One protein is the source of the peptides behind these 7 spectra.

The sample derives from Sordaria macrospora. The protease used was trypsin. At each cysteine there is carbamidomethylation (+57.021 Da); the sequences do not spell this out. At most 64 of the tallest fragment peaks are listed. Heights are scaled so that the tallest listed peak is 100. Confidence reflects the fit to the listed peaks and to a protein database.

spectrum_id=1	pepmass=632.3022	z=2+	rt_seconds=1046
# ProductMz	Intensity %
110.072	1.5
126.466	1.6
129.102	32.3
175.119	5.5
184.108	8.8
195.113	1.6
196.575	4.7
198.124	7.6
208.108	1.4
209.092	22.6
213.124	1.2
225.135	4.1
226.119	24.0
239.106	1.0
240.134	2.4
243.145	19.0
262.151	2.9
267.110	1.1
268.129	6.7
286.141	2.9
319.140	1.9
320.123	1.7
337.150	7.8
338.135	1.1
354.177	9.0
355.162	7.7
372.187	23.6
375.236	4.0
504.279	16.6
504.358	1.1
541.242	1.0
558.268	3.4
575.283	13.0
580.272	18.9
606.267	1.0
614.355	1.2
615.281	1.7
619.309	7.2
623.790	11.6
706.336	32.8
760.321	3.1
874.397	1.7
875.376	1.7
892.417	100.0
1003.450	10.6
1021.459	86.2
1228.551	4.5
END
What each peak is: y1 +R 175.12, y2 +S 262.15, y3 +L 375.24, y4 +E 504.28, y5 +D 619.31, y6 +S 706.34, y7 +W 892.42, y8 +E 1021.46, y9²⁺ +K 575.28, b2 +NK 243.15, b3 +E 372.19, b4 +W 558.27, b6 +SD 760.32, y7-H2O 874.40, y8-H2O 1003.45, b2-H2O 225.14, b2-NH3 226.12, b3-H2O 354.18, b3-NH3 355.16, b4-NH3 541.24, parent-NH3²⁺ 623.79
Match: NKEWSDELSR
Estimated probability: 0.99

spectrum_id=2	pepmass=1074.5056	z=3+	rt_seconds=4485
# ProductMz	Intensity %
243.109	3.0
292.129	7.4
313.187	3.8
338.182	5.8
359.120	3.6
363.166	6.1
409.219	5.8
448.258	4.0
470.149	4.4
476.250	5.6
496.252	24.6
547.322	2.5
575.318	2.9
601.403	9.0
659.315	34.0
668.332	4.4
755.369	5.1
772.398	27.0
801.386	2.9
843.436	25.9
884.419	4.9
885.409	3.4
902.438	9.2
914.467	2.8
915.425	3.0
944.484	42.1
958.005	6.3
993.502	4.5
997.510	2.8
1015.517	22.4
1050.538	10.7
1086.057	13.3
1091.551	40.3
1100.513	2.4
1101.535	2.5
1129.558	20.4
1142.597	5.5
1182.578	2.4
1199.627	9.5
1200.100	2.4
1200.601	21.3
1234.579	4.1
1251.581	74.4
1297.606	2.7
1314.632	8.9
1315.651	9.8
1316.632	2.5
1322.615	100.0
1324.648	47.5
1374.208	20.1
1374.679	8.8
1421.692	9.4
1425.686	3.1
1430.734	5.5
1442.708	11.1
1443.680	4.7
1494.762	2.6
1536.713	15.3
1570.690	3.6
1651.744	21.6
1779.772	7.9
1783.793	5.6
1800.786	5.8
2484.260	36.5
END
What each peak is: y2 +YR 338.18, y3 +A 409.22, y4 +S 496.25, y5 +Y 659.32, y6 +L 772.40, y7 +A 843.44, y8 +T 944.48, y9 +F 1091.55, y10 +C 1251.58, y11 +A 1322.62, y12 +V 1421.69, y13 +D 1536.71, y14 +D 1651.74, b6 668.33, b7 +S 755.37, b8 +F 902.44, b9 +L 1015.52, b10 +N 1129.56, b11 +A 1200.60, b12 +N 1314.63, b13 +Q 1442.71, b8-H2O 884.42, b8-NH3 885.41, b9-H2O 997.51, b11-H2O 1182.58, b12-NH3 1297.61, b13-NH3 1425.69, b16-NH3 1783.79, internal NQ 243.11, internal QDD 359.12
Match: TLSQTHSFLNANQQDDVACFTALYSAYR
Estimated probability: 0.99
Further peaks fit a co-eluting peptide: AYGALVYSNLANASTTQNDEIRPGDIISIR (3+), giving b3 292.13, b4 363.17, b5 476.25, b6 575.32, y5 601.40

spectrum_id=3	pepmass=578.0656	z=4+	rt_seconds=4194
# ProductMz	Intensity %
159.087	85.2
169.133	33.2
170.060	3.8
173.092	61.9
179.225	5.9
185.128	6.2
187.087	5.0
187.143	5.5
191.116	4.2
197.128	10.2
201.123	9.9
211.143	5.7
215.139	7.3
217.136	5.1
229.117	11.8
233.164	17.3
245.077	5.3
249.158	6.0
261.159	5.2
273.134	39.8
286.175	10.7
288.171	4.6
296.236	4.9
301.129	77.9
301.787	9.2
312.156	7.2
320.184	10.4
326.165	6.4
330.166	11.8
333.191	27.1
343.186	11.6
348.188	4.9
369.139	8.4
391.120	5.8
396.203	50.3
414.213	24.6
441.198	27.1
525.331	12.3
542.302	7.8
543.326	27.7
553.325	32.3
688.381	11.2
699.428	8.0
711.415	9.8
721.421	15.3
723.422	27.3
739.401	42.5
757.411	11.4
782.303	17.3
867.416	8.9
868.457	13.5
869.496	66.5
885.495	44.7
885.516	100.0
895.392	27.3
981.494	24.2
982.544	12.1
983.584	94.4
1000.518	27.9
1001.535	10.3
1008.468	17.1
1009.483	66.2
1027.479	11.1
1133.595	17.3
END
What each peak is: y2 +WK 333.19, y4 +PL 543.33, y5 +R 699.43, b2 +HY 301.13, b3 +L 414.21, b4 +K 542.30, b5²⁺ +P 320.18, b3-H2O 396.20, a2 273.13, internal DLT-H2O 312.16, internal DLT 330.17, internal PVED 441.20, internal WRPL 553.33
Match: HYLKPVEDLTLDWRPLWK
Estimated probability: 0.99

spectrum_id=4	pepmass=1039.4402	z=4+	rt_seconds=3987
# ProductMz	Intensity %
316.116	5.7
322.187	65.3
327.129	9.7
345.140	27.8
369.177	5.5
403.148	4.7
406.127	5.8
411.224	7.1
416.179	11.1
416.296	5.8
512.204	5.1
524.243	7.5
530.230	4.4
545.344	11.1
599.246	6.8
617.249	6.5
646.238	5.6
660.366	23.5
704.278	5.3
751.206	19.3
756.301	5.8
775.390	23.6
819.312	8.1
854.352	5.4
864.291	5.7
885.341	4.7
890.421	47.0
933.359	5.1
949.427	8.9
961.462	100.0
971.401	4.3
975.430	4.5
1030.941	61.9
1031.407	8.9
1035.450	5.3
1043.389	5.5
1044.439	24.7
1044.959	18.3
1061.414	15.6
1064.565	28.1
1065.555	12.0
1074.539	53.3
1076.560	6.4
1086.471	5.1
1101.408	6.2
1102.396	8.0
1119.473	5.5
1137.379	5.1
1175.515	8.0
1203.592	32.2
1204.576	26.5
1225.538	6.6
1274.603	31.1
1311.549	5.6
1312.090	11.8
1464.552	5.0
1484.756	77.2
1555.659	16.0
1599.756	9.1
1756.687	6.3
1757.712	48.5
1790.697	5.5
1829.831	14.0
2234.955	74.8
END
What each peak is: y3 +LKR 416.30, y4 +E 545.34, y5 +D 660.37, y6 +D 775.39, y7 +D 890.42, y8 +A 961.46, y9 +I 1074.54, y10 +E 1203.59, y11 +A 1274.60, y13 +PL 1484.76, y14 +D 1599.76, y16 +DD 1829.83, y19 +M(ox)EE 2234.96, b4 345.14, b5 +A 416.18, b7 +GG 530.23, b8 +S 617.25, b9 +S 704.28, b10 +D 819.31, b11 +N 933.36, b12 +Q 1061.41, y18-H2O²⁺ 1035.45, b4-H2O 327.13, b7-H2O 512.20, b8-H2O 599.25, b12-H2O 1043.39, b13-NH3 1101.41, internal DEA 316.12, internal GTDE 403.15, internal M(ox)EE 406.13, internal PLAE 411.22
Match: ASGEAGGSSDNQGTDEAGDTIM(ox)EEDDDPLAEIADDDELKR
Estimated probability: 0.99

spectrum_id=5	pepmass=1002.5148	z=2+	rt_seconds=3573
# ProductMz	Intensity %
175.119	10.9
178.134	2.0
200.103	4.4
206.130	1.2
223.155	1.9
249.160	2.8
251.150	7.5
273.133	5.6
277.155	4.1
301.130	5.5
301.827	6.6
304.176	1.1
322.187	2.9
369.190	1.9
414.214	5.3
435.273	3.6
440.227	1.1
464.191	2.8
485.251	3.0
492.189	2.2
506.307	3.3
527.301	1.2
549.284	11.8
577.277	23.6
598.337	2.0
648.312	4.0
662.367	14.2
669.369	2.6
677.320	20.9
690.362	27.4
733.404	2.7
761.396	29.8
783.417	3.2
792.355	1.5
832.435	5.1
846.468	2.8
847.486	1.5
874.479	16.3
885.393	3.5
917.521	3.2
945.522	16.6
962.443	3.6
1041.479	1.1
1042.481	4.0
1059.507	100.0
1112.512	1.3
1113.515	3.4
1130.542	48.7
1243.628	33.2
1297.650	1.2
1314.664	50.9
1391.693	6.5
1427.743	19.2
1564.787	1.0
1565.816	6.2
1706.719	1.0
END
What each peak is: y1 +R 175.12, y6 677.32, y7 +D 792.36, y9 +GL 962.44, y10 +P 1059.51, y11 +A 1130.54, y12 +L 1243.63, y13 +A 1314.66, y14 +L 1427.74, b2 +LY 277.16, b4 +YH 577.28, b5 +L 690.36, b6 +A 761.40, b7 +L 874.48, b8 +A 945.52, y10-NH3 1042.48, y11-NH3 1113.52, y13-NH3 1297.65, a2 249.16, a4 549.28, a5 662.37, a6 733.40, a8 917.52, internal HL-CO 223.16, internal HL 251.15, internal YH-CO 273.13, internal YH 301.13, internal HLA 322.19, internal YHL 414.21, internal HLAL 435.27, internal YYH 464.19, internal YHLA 485.25
Match: LYYHLALAPGLDTNTADR
Estimated probability: 0.99

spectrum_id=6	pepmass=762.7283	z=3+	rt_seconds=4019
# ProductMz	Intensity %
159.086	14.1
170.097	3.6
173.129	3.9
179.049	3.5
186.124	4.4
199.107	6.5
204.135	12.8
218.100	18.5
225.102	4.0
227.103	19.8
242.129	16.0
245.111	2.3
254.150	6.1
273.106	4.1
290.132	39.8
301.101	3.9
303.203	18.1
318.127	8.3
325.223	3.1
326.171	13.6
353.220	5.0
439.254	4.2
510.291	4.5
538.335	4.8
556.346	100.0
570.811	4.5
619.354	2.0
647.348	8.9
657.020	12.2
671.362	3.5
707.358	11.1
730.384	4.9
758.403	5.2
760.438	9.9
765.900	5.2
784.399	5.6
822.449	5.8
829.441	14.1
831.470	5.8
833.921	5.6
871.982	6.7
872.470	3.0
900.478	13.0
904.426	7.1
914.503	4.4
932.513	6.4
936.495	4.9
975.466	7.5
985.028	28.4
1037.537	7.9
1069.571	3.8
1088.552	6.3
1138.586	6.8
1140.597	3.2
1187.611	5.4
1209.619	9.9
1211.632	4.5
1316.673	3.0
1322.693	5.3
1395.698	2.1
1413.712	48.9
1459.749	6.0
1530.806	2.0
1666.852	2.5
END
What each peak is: y2 +GK 204.14, y3 +V 303.20, y6 +PGV 556.35, y8 +SD 758.40, y9 +A 829.44, y10 +A 900.48, y11 +H 1037.54, y12 +T 1138.59, y13 +A 1209.62, y14 +L 1322.69, y15 +H 1459.75, y15²⁺ 730.38, y16 +A 1530.81, y16²⁺ 765.90, y17²⁺ +L 822.45, y18²⁺ +V 871.98, y19²⁺ +E 936.50, y20²⁺ +P 985.03, y20³⁺ 657.02, b2 +WM 318.13, y2-H2O 186.12, a2 290.13, internal PE-CO 199.11, internal PE 227.10, internal PGV 254.15, internal PEV 326.17, internal PGVV 353.22, internal PEVL 439.25, internal PEVLA 510.29, internal PEVLAH 647.35
Match: WMPEVLAHLATHAASDPGVVGK
Estimated probability: 0.99

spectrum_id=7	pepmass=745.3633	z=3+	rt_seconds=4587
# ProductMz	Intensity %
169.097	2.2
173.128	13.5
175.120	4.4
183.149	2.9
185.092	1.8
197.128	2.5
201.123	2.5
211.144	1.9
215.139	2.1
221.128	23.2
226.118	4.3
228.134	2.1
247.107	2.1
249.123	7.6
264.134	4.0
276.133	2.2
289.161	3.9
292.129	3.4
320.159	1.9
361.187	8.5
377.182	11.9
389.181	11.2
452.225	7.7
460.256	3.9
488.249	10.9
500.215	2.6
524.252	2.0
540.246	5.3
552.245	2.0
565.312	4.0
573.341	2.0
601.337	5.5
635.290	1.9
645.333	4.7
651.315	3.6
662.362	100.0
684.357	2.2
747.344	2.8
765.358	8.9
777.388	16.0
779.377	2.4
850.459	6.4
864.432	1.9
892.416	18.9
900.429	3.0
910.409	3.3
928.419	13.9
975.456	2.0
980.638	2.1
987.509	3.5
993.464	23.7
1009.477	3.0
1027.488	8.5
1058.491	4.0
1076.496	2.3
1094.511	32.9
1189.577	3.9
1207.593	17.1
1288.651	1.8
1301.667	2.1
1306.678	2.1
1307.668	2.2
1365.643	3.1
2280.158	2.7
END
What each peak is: y1 +R 175.12, y2 +N 289.16, y3 +Y 452.23, y4 +L 565.31, y5 +P 662.36, y6 +D 777.39, y7 +D 892.42, y8 +T 993.46, y9 +T 1094.51, y10 +L 1207.59, b2 +TF 249.12, b3 +Q 377.18, b4 +Y 540.25, b7 +PAG 765.36, b8 +Y 928.42, b9 +V 1027.49, y5-NH3 645.33, y8-H2O 975.46, y9-H2O 1076.50, y10-H2O 1189.58, y11-H2O 1288.65, b7-H2O 747.34, b8-H2O 910.41, b9-H2O 1009.48, a2 221.13, a8 900.43, internal PA 169.10, internal PL-CO 183.15, internal LT-H2O 197.13, internal PL 211.14, internal LT 215.14, internal PAG 226.12, internal QY-CO 264.13, internal FQ 276.13, internal QY 292.13, internal GYV 320.16, internal QYP 389.18, internal PLYN 488.25, internal PAGYVL 601.34
Match: TFQYPAGYVLTTDDPLYNR
Estimated probability: 0.99
Further peaks fit a co-eluting peptide: SLGDVQVYPDKGTVAFGSGLHGWAFTIR (4+), giving b2 201.12, y7 850.46, y8 987.51, y12 1301.67, y21 2280.16

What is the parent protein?
Uncharacterized protein (SMACR_03336, A0A8S8ZG01).